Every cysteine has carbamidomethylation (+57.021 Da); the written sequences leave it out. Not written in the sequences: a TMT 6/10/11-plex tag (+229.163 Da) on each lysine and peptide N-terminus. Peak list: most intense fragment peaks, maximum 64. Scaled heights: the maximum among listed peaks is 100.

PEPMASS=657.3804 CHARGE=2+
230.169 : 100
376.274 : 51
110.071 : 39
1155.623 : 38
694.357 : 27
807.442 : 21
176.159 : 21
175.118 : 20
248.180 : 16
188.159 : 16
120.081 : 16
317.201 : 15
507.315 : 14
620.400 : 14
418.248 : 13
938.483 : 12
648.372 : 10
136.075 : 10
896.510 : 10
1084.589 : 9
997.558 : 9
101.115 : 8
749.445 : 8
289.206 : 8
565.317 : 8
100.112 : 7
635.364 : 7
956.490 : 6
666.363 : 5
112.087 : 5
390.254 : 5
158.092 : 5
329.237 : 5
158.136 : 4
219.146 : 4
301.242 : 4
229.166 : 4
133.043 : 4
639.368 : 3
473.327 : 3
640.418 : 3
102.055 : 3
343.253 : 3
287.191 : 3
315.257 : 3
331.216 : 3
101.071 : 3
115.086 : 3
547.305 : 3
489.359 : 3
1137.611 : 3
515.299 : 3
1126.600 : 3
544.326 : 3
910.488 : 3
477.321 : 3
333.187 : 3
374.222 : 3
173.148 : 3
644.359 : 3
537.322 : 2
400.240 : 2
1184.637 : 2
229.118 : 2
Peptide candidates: {"STFQ(deam)LMK": 0.99}
PTMs: deamidation on Q4
Molecular formula: C54[13C]8H102N10[15N]2O16S
Protein: VWFA domain-containing protein (NEMVEDRAFT_v1g207953, A7S7E3)
Protein positions: 322-328
Protein's organism: Nematostella vectensis
Measured neutral mass: 1312.746 Da
Order not shown by the fragments: none
Peak annotations: 230.169: cleaved tag, 376.274: y1, 694.357: b4, 807.442: b5, 120.081: imm(F), 317.201: b1, 507.315: y2, 620.400: y3, 418.248: b2, 938.483: b6, 648.372: parent-H2O++, 896.510: y5, 997.558: y6, 749.445: y4, 289.206: a1, 565.317: b3, 666.363: a4, 390.254: a2, 547.305: b3-H2O, 910.488: a6, 537.322: a3, 400.240: b2-H2O

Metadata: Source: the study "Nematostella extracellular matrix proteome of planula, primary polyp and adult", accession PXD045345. The sample was sourced from Nematostella vectensis. The sample: material: decellularized mesoglea (extracellular matrix). Proteolytic enzyme: trypsin. MS instrument: Q Exactive.